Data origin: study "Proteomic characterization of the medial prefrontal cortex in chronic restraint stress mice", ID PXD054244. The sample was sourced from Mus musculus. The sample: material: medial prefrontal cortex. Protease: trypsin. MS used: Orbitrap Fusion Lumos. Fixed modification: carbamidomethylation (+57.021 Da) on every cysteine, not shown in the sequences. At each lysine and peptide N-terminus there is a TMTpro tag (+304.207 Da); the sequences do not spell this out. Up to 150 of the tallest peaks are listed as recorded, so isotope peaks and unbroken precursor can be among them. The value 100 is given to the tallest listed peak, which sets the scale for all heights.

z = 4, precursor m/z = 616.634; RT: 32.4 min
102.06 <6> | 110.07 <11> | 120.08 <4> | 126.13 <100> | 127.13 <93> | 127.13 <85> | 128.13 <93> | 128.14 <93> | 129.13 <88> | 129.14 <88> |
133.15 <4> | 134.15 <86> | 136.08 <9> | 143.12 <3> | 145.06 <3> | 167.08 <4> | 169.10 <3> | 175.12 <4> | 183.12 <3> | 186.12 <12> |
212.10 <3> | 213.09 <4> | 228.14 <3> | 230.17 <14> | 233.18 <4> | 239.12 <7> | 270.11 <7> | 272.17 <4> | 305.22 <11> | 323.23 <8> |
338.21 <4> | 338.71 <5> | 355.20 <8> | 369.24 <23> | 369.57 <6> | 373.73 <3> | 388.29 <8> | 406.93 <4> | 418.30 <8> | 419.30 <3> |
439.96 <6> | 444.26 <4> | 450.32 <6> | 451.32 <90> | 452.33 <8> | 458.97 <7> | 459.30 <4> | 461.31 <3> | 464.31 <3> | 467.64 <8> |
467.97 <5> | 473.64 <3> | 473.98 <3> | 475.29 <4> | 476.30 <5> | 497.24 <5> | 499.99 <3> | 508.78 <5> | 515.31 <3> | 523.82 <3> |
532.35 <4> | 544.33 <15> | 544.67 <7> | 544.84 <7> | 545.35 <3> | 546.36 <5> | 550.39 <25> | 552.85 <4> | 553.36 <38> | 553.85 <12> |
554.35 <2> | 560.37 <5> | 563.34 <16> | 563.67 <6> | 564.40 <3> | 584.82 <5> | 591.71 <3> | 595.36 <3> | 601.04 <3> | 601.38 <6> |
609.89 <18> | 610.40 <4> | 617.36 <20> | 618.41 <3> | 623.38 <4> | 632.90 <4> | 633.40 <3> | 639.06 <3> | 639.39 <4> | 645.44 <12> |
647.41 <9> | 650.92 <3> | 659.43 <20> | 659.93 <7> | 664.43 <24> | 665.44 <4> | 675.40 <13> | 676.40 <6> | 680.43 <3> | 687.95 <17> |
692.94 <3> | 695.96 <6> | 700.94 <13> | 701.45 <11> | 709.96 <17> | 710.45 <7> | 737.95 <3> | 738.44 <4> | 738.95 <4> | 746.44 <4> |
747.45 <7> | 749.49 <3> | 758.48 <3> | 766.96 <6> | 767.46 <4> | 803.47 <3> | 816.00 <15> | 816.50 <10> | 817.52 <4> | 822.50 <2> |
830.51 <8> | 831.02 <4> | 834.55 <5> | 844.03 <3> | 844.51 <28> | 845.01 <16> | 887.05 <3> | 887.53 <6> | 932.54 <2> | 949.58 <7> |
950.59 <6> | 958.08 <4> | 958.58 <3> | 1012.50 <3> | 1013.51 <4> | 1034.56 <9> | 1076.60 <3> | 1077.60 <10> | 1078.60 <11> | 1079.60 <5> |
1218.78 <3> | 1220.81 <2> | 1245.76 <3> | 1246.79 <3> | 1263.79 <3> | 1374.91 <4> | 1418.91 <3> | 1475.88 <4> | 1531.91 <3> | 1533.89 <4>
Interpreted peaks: 126.13 -> reporter ion | 127.13 -> reporter ion | 127.13 -> reporter ion | 128.13 -> reporter ion | 128.14 -> reporter ion | 129.13 -> reporter ion | 129.14 -> reporter ion | 133.15 -> reporter ion | 134.15 -> reporter ion | 212.10 -> internal-PN | 213.09 -> internal-PD | 228.14 -> internal-LN | 305.22 -> tag ion | 369.24 -> b4^3 | 369.57 -> b4^3 M+1 | 406.93 -> b5^3 | 439.96 -> b6^3 | 451.32 -> y1 | 452.33 -> y1 M+1 | 473.64 -> b7^3 | 544.84 -> b4-17^2 | 545.35 -> b4-17^2 M+1 | 550.39 -> y2 | 553.36 -> b4^2 | 553.85 -> b4^2 M+1 | 554.35 -> b4^2 M+2 | 601.38 -> b5-17^2 | 609.89 -> b5^2 | 610.40 -> b5^2 M+1 | 623.38 -> y9^2 | 647.41 -> y3-17 | 650.92 -> b6-17^2 | 659.43 -> b6^2 | 659.93 -> b6^2 M+1 | 664.43 -> y3 | 665.44 -> y3 M+1 | 700.94 -> b7-18^2 | 701.45 -> b7-18^2 M+1 | 709.96 -> b7^2 | 710.45 -> b7^2 M+1 | 749.49 -> b8-18^2 | 758.48 -> b8^2 | 817.52 -> y5-17 | 834.55 -> y5 | 844.03 -> b10^2 | 1218.78 -> b5 | 1245.76 -> y9 | 1418.91 -> b7
Plausible peptides:
* RKPDIVTPNGLNVK	90%
Molecular formula: C92[13C]21H194N24[15N]6O29; Backbone bonds with an ion: 10 of 13; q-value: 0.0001; From protein: Glycogen [starch] synthase, muscle (Gys1, Q9Z1E4); Residues: 272-285; Protein's organism: Mus musculus; Neutral mass: 2462.507 Da